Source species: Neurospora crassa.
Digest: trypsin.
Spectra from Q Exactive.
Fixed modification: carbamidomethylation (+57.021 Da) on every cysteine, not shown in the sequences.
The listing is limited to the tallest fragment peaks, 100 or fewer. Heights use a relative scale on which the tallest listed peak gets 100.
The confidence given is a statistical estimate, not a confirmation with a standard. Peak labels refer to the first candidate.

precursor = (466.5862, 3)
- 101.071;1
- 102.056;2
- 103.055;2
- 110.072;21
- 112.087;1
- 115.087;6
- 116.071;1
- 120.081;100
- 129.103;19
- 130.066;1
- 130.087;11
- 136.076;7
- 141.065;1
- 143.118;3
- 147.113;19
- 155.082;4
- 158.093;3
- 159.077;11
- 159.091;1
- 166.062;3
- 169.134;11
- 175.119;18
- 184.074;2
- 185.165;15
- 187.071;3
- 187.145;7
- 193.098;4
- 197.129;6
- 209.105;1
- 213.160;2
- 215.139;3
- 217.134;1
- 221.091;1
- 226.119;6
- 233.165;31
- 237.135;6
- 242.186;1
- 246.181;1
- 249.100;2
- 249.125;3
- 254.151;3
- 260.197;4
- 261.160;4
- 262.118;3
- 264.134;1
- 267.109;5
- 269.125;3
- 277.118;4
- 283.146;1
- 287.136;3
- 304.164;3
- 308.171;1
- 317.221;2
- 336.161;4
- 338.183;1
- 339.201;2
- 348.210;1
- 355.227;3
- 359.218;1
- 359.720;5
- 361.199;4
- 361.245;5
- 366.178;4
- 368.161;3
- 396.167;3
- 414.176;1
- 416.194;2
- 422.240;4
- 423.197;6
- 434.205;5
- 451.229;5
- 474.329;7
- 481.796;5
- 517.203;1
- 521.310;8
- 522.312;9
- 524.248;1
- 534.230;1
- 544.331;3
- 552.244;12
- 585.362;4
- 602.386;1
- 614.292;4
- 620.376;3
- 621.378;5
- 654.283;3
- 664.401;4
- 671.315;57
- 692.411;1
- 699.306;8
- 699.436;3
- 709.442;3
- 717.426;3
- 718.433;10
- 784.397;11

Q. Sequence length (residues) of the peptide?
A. Its length is 12 residues.

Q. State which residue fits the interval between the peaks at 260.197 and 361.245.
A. Gap: 101.048 | Match: threonine (T) | Residue mass: 101.048

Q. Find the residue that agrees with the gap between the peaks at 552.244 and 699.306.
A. Taking the difference yields 147.062, in agreement with phenylalanine (F), residue mass 147.068.

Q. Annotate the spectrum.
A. 120.081 = immonium F; 671.315 = a_6; 110.072 = immonium H; 147.113 = y_1; 129.103 = y_1-H2O; 552.244 = b_5; 130.087 = y_1-NH3; 159.077 = a_2; 699.306 = b_6; 474.329 = y_4; 423.197 = b_4; 361.245 = y_3; 260.197 = y_2; 366.178 = internal VHE; 585.362 = y_5-NH3; 699.436 = y_6; 396.167 = internal HEF-H2O; 187.071 = b_2; 102.056 = immonium E; 339.201 = internal PQL; 308.171 = internal AVH; 534.230 = b_5-H2O; 602.386 = y_5; 242.186 = y_2-H2O; 524.248 = a_5; 414.176 = internal HEF; 101.071 = immonium Q

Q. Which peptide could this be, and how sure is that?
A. DAVHEFPQLTIK
Assignment confidence: high

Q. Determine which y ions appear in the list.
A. y1, y2, y3, y4, y5 and y6.

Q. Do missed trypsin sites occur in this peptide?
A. No, none.

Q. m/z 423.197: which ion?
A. Assignment for m/z 423.197: b_4, i.e. the first 4 residues (DAVH), charge 1+.